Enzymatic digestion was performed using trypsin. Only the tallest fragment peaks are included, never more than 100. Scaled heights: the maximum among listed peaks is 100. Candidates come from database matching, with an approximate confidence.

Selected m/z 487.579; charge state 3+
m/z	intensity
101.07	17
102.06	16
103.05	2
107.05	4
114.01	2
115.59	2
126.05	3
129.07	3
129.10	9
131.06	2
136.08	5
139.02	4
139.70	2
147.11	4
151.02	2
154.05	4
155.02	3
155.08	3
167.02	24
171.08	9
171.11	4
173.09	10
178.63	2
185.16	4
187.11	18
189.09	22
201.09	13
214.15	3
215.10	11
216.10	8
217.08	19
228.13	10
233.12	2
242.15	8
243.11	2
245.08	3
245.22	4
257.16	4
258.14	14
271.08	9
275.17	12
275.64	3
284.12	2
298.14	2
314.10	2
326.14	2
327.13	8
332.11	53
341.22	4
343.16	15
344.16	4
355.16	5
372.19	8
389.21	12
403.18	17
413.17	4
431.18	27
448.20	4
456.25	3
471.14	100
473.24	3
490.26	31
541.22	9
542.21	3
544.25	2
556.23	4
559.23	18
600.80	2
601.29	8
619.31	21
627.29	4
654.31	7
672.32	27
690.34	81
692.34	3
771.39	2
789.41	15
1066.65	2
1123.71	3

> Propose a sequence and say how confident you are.
SEDVQLVAETNQK
Probability correct: 99%
Other possibilities: none in contention

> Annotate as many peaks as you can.
y1+ 147.11, y2+ 275.17, y3+ 389.21, y4+ 490.26, y5+ 619.31, y6+ 690.34, y7+ 789.41, b2+ 217.08, b3+ 332.11, b4+ 431.18, b5+ 559.23, b6+ 672.32, b7+ 771.39, y1-H2O+ 129.10, y2-H2O+ 257.16, y2-NH3+ 258.14, y3-NH3+ 372.19, y4-NH3+ 473.24, y5-H2O+ 601.29, b3-H2O+ 314.10, b4-H2O+ 413.17, b5-H2O+ 541.22, b5-NH3+ 542.21, b6-H2O+ 654.31, a2+ 189.09, a4+ 403.18, int(VA) 171.11, int(AE-CO) 173.09, int(DV-CO) 187.11, int(AE) 201.09, int(QL-CO) 214.15, int(DV) 215.10, int(TN) 216.10, int(VQ) 228.13, int(QL) 242.15, int(NQ) 243.11, int(ED) 245.08, int(VQL) 341.22, int(DVQ) 343.16, int(TNQ) 344.16, int(DVQL) 456.25, Imm-Q 101.07, Imm-E 102.06

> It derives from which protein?
Protein disulfide-isomerase DsbK (dsbK, A0A2T6PAP8, Helicobacter pylori), residues 98 to 110; it is shared, with other genes numbering 6.

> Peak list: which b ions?
b2, b3, b4, b5, b6 and b7.

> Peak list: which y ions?
y1, y2, y3, y4, y5, y6 and y7.

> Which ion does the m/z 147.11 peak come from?
Peak at m/z 147.11, assigned y1+: the last residue (K), charge 1+.